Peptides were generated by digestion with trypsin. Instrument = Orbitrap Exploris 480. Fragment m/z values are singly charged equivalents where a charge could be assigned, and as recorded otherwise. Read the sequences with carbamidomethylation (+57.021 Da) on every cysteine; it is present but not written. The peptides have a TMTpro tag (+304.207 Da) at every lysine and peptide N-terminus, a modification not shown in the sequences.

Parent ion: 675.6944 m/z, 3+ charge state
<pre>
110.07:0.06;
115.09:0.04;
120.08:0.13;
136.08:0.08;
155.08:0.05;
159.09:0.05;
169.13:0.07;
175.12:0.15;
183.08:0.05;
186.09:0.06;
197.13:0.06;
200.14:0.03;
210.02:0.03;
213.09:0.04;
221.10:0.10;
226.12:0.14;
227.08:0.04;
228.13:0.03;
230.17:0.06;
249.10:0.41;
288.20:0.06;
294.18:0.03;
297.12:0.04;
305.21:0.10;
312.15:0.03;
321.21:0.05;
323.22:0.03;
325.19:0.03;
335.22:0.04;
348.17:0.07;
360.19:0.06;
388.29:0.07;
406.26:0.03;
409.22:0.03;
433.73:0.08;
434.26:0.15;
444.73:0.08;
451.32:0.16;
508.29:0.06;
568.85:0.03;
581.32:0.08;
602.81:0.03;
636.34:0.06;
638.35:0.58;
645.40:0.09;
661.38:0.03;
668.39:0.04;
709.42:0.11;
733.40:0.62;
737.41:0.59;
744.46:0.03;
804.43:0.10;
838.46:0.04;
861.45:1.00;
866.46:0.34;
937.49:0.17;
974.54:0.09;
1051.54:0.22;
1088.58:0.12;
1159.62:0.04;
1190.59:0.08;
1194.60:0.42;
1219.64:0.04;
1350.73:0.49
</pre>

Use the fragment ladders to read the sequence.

The precursor's neutral mass is 2024.061 Da, given m/z 675.6944 and charge 3+.

With water plus a proton (19.018) as the starting point, the y ladder from the C-terminus reads:
y1 175.12: +156.10 = R
y3 409.22: +234.10 = a gap that may be A + Y, or F + S, or H + P (this step gives no order)
y4 508.29: +99.07 = V
y5 636.34: +128.05 = Q
y6 733.40: +97.06 = P
y7 804.43: +71.03 = A
y8 861.45: +57.02 = G
y9 974.54: +113.09 = L/I
y10 1088.58: +114.04 = N
y11 1159.62: +71.04 = A
Delta mass, final y ion to intact peptide (MH+): 865.45 = an open gap

b series, read from the N-terminus, starting from a proton (1.007):
b1 434.26: +433.25 = E with the terminal +304.21
b2 581.32: +147.06 = F
b3 638.35: +57.03 = G
b4 737.41: +99.06 = V
b5 866.46: +129.05 = E
b6 937.49: +71.03 = A
b7 1051.54: +114.05 = N

These steps get as far as EFGVEANLGAPQV[gap 234.10]R, leaving the gaps open. I and L are not distinguished.

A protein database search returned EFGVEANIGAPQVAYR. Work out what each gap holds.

234.10 = AY (calculated 234.100)
The peptide's calculated mass is 2024.065 Da.

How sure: firm, 99%
What each peak is: 120.08 Imm-F, 136.08 Imm-Y, 175.12 y1, 186.09 AN internal, 200.14 NI-CO internal, 226.12 PQ internal, 228.13 NI internal, 305.21 intact tag, 325.19 PQV internal, 406.26 a1, 409.22 y3, 434.26 b1, 508.29 y4, 581.32 b2, 636.34 y5, 638.35 b3, 709.42 a4, 733.40 y6, 737.41 b4, 804.43 y7, 838.46 a5, 861.45 y8, 866.46 b5, 937.49 b6, 974.54 y9, 1051.54 b7, 1088.58 y10, 1159.62 y11